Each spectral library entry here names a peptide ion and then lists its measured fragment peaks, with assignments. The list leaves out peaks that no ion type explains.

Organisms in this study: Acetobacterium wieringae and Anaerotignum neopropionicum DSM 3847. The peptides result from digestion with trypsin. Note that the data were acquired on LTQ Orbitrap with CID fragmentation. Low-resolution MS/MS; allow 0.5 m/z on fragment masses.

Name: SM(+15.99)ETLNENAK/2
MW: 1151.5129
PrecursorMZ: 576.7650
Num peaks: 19
234.93 129 b2
332.14 63 y3
364.23 87 b3
447.11 35 b4-18
461.20 102 y4
462.02 42 y4 13C
465.25 68 b4
550.29 91 a5
558.32 141 y5-17
568.00 999 precursor-18^2
688.47 164 y6
689.62 47 y6 13C
789.31 303 y7
790.40 74 y7 13C
821.36 30 b7
900.38 62 y8-18
918.42 505 y8
919.39 146 y8 13C
935.41 34 b8
Posterior probability: 99%

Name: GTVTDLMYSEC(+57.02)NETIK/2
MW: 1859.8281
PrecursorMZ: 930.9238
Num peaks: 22
361.37 75 y3
474.31 82 b5
587.54 118 b6
700.30 224 b7-18
718.29 108 b7
764.25 237 y6
765.41 86 y6 13C
863.27 364 b8-18
881.39 309 b8
893.46 171 y7
968.55 145 b9
980.44 801 y8
981.53 132 y8 13C
1079.33 107 b10-18
1143.56 999 y9
1144.55 105 y9 13C
1257.61 220 b11
1274.49 403 y10
1275.33 65 y10 13C
1500.47 174 b13
1502.56 212 y12
1601.65 127 b14
Posterior probability: 99%

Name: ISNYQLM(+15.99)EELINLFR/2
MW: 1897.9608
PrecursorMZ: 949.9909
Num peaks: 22
322.31 216 y2
549.36 999 y4
589.31 101 b5-17
662.41 304 y5
701.57 120 b6-18
702.40 145 b6-17
775.50 222 y6
792.84 118 y12^2
886.54 102 y7-18
904.59 143 y7
1033.62 316 y8
1106.45 117 b9-18
1107.44 124 b9-17
1180.51 552 y9
1219.61 151 b10-18
1220.66 117 b10-18 13C
1237.55 132 b10
1293.68 735 y10
1350.78 305 b11
1577.62 290 b13
1584.93 297 y12
1724.70 247 b14
Posterior probability: 99%